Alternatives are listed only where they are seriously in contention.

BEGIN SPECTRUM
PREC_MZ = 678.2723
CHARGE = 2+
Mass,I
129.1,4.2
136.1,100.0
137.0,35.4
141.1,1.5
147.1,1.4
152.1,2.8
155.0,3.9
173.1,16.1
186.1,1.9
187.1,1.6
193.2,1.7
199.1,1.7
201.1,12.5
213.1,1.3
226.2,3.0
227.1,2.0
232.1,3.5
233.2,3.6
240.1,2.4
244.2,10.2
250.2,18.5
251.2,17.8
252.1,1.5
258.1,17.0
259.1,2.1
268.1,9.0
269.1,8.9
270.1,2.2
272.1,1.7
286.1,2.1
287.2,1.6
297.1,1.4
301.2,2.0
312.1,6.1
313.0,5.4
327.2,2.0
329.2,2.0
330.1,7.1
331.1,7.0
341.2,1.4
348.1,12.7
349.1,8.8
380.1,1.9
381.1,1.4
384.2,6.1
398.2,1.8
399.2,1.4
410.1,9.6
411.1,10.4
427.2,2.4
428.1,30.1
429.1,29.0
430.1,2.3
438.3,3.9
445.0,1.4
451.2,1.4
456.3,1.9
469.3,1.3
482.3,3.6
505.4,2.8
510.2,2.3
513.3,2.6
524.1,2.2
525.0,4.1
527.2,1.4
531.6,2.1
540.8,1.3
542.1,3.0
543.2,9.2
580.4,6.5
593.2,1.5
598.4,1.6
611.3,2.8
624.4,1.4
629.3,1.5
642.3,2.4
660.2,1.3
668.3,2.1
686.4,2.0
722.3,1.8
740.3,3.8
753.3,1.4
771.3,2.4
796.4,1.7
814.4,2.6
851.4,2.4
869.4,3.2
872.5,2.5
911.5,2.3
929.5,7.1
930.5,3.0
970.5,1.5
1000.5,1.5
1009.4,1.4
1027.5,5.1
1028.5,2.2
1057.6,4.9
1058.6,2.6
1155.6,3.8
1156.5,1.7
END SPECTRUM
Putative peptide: AEGAGTEEEGT[Phospho]PK (high)
Mods: phosphorylation on T11
Elemental formula: C51H83N14O27P
Theoretical neutral mass: 1354.5290 Da
Precursor mass error: +0.8 ppm
Species: Mus musculus
Residues whose order the peaks leave open: A1-E2, G5-T6, G10-T11, P12-K13
Interpreted peaks:
258.1 → b3
173.1 → a2
201.1 → b2
244.2 → y2
929.5 → y9-H3PO4
384.2 → y4-H3PO4
1027.5 → y9
1057.6 → y11-H3PO4
129.1 → y1-H2O
740.3 → y6
1155.6 → y11
482.3 → y4
869.4 → y7
930.5 → y9-H3PO4 iso1
226.2 → y2-H2O
611.3 → y5
513.3 → y5-H3PO4
1058.6 → y11-H3PO4 iso1
872.5 → y8-H3PO4
240.1 → b3-H2O
771.3 → y7-H3PO4
851.4 → y7-H2O
642.3 → y6-H3PO4
1028.5 → y9 iso1
301.2 → a4
327.2 → y3-H3PO4
1156.5 → y11 iso1
1000.5 → y10-H3PO4

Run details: Sample: Mus musculus. The instrument was Orbitrap Fusion Lumos. MS2 resolution: low (0.5 m/z tolerance).